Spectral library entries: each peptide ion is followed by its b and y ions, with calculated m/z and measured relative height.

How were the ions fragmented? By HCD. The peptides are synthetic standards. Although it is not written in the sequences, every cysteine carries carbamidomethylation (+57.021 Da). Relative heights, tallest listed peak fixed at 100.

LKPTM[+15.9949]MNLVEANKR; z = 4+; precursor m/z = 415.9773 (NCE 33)
  175.119/25 [y1]
  209.132/1 [y3++]
  242.186/7 [b2]
  244.651/5 [y4++]
  303.214/5 [y2]
  309.172/6 [y5++]
  358.706/13 [y6++]
  415.248/9 [y7++]
  417.257/10 [y3]
  440.287/2 [b4]
  472.270/6 [y8++]
  473.908/3 [y12+++]
  488.294/39 [y4]
  537.790/5 [y9++]
  587.322/4 [b5]
  611.308/3 [y10++]
  617.337/100 [y5]
  661.831/2 [y11++]
  710.358/2 [y12++]
  716.405/40 [y6]
  829.489/8 [y7]
  832.406/7 [b7]
  943.532/3 [y8]
  1074.572/2 [y9]

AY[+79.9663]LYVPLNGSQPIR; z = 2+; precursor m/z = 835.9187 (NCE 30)
  175.119/1 [y1]
  315.074/19 [b2]
  385.256/3 [y3]
  428.158/34 [b3]
  491.277/2 [y9++]
  591.221/17 [b4]
  657.368/3 [y6]
  690.290/4 [b5]
  771.411/3 [y7]
  884.495/2 [y8]
  981.548/100 [y9]
  1080.616/11 [y10]
  1243.679/6 [y11]
  1356.763/2 [y12]

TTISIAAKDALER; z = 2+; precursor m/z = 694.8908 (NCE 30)
  175.119/27 [y1]
  203.103/27 [b2]
  403.219/27 [b4]
  437.243/13 [y8++]
  488.283/27 [y4]
  493.785/13 [y9++]
  537.301/47 [y10++]
  587.340/33 [b6]
  593.843/47 [y11++]
  603.310/27 [y5]
  644.367/13 [y12++]
  731.405/27 [y6]
  802.442/73 [y7]
  873.479/100 [y8]
  986.563/33 [y9]
  1073.595/73 [y10]
  1186.679/13 [y11]

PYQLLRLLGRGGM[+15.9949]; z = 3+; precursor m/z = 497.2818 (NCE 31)
  166.053/6 [y1]
  261.123/16 [b2]
  386.229/5 [b6++]
  389.182/7 [b3]
  438.248/4 [y8++]
  493.219/7 [y5]
  494.790/9 [y9++]
  551.332/17 [y10++]
  615.350/92 [b5]
  696.893/100 [y12++]
  719.387/3 [y7]

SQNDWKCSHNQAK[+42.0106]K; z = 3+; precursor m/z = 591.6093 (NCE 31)
  147.113/10 [y1]
  216.098/55 [b2]
  317.218/12 [y2]
  330.141/3 [b3]
  384.212/6 [y6++]
  388.255/9 [y3]
  427.728/3 [y7++]
  445.168/8 [b4]
  507.743/15 [y8++]
  516.314/4 [y4]
  571.790/24 [y9++]
  630.357/23 [y5]
  664.830/39 [y10++]
  693.286/4 [b11++]
  722.344/28 [y11++]
  728.805/7 [b12++]
  767.416/3 [y6]
  779.365/100 [y12++]
  813.858/3 [b13++]
  854.448/9 [y7]
  1014.479/18 [y8]
  1142.573/3 [y9]

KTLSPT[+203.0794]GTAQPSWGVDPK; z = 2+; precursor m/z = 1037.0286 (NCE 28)
  147.113/3 [y1]
  230.150/1 [b2]
  244.166/100 [y2]
  343.234/3 [b3]
  359.193/5 [y3]
  430.266/9 [b4]
  515.282/5 [y5]
  701.362/1 [y6]
  885.446/10 [y8]
  1013.505/1 [y9]
  1084.542/1 [y10]
  1242.611/2 [y12]
  1643.791/1 [y14]
  1829.892/3 [b16]

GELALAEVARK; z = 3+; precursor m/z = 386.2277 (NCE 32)
  147.113/6 [y1]
  187.071/41 [b2]
  237.163/3 [y4++]
  300.155/8 [b3]
  301.685/4 [y5++]
  303.214/5 [y2]
  337.203/24 [y6++]
  371.193/3 [b4]
  374.251/25 [y3]
  393.745/23 [y7++]
  429.264/17 [y8++]
  473.319/42 [y4]
  485.806/4 [y9++]
  602.362/54 [y5]
  673.399/100 [y6]
  786.483/27 [y7]
  857.520/12 [y8]

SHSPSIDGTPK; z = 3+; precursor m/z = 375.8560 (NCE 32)
  147.113/17 [y1]
  225.098/80 [b2]
  244.166/100 [y2]
  312.130/53 [b3]
  345.213/5 [y3]
  391.177/2 [b8++]
  402.235/10 [y4]
  409.183/3 [b4]
  496.215/34 [b5]
  517.262/37 [y5]
  609.299/2 [b6]
  630.346/4 [y6]

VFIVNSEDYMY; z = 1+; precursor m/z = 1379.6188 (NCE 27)
  247.144/62 [b2]
  313.122/8 [y2]
  360.228/100 [b3]
  459.297/31 [b4]
  573.340/18 [b5]
  591.212/11 [y4]
  660.372/14 [b6]
  789.414/10 [b7]
  904.441/48 [b8]
  921.329/8 [y7]
  1020.398/6 [y8]
  1067.504/29 [b9]
  1198.545/8 [b10]

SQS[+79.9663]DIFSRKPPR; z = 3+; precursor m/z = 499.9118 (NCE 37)
  175.119/32 [y1]
  216.098/26 [b2]
  272.172/8 [y2]
  327.214/4 [y5++]
  369.224/45 [y3]
  370.730/21 [y6++]
  444.264/83 [y7++]
  497.319/21 [y4]
  500.806/100 [y8++]
  558.320/76 [y9++]
  641.819/6 [y10++]